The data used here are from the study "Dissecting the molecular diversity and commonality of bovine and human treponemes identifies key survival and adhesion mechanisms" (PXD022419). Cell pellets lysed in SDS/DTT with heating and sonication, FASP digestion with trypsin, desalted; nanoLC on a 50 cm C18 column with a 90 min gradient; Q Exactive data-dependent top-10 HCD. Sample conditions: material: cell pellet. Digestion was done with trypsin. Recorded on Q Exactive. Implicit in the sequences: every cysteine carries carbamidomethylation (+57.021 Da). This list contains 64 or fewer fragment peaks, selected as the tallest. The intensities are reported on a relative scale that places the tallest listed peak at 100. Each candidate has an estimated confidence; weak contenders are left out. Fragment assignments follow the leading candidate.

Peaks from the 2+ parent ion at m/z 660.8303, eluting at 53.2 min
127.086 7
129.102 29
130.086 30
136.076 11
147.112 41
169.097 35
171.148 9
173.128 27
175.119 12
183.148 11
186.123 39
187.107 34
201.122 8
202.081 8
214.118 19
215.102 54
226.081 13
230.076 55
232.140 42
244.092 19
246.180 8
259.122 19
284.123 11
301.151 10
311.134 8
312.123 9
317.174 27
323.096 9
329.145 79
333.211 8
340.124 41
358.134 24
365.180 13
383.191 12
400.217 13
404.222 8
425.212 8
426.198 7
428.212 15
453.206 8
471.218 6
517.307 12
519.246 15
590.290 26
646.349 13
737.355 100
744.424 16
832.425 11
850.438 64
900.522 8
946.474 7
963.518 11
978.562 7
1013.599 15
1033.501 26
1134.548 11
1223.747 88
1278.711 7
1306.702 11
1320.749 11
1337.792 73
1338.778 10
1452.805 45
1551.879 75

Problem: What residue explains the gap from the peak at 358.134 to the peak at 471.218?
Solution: Taking the difference yields 113.084, in agreement with leucine or isoleucine (L/I), residue mass 113.084.

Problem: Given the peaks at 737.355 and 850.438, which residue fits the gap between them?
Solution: Difference 113.083, in line with leucine or isoleucine (L/I) (residue mass 113.084).

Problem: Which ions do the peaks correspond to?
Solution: 175.119 = y(1) +R, 232.140 = y(2) +G, 519.246 = y(5) +ATD, 590.290 = y(6) +A, 737.355 = y(7) +F, 850.438 = y(8) +I, 963.518 = y(9) +L, 244.092 = b(2) +EN, 358.134 = b(3) +N, 471.218 = b(4) +L, 832.425 = y(8)-H2O, 226.081 = b(2)-H2O, 340.124 = b(3)-H2O, 453.206 = b(4)-H2O

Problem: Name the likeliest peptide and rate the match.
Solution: ENNLIFAATDGR [very strong, 99%]
Likely interfering peptide: VDNVVDNPILRPSLNSVK [z=3] - 147.112 = y(1), 215.102 = b(2), 246.180 = y(2), 329.145 = b(3), 333.211 = y(3), 428.212 = b(4), 744.424 = y(7), 900.522 = y(8), 1013.599 = y(9), 1223.747 = y(11), 1337.792 = y(12), 1452.805 = y(13), 1551.879 = y(14)